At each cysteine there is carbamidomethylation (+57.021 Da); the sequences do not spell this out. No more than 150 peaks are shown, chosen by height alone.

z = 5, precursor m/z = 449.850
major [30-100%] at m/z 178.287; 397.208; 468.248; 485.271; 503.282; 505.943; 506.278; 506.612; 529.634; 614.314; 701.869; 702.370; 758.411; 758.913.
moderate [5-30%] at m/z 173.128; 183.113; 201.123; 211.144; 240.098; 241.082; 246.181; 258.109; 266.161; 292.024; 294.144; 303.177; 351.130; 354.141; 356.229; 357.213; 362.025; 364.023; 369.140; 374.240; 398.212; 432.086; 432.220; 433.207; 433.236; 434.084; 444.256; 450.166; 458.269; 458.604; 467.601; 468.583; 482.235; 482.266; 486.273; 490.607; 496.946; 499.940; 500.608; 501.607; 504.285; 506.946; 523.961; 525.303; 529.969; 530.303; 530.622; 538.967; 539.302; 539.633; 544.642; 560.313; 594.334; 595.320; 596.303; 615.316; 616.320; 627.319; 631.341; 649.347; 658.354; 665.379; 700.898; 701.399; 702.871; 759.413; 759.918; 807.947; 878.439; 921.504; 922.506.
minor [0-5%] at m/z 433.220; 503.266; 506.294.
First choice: ISEHKPEAVKPLADVQEQVK
Confidence in the match: 0.99
Monoisotopic mass: 2244.2114 Da | Matched intensity: 60% | Cleavages seen: 10 of 19 | Protein's organism: Escherichia coli | Neutral mass: 2244.214 Da
Ion assignments: 173.128 a2, 183.113 b2-18, 201.123 b2, 211.144 internal PL, 240.098 internal QE-18, 246.181 y2, 258.109 internal QE, 266.161 internal HK, 354.141 internal SEH, 356.229 y3-18, 357.213 y3-17, 374.240 y3, 397.208 internal PEAV, 398.212 internal PEAV isotope, 467.601 b13^3, 482.235 internal SEHK, 485.271 y4-18, 486.273 y4-18 isotope, 503.282 y4, 504.285 y4 isotope, 505.943 b14^3, 506.278 b14^3 isotope, 506.612 b14^3 2nd isotope, 506.946 b14^3 3rd isotope, 525.303 internal PEAVK, 538.967 b15^3, 539.302 b15^3 isotope, 539.633 b15^3 2nd isotope, 560.313 b10^2, 595.320 b5, 614.314 y5-17, 615.316 y5-17 isotope, 616.320 y5-17 2nd isotope, 631.341 y5, 665.379 b12^2, 700.898 b13^2, 701.399 b13^2 isotope, 758.411 b14^2, 758.913 b14^2 isotope, 759.413 b14^2 2nd isotope, 759.918 b14^2 3rd isotope, 807.947 b15^2

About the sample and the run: Sample origin: Escherichia coli. The study develops and validates false-discovery-rate estimation for protein-protein interactions identified by crosslinking mass spectrometry in E. coli. In this dataset, complexes affinity-purified from E. coli K12 strains with endogenously SPA-tagged RpoB, NusG or YacL were crosslinked with the photoactivatable crosslinker sulfo-SDA. Crosslinked peptides were separated by size exclusion and acquired per fraction in duplicate injections to map the binding site of YacL on RNA polymerase. The peptides come from proteins digested with trypsin. Tandem mass spectra were obtained on Orbitrap Fusion Lumos.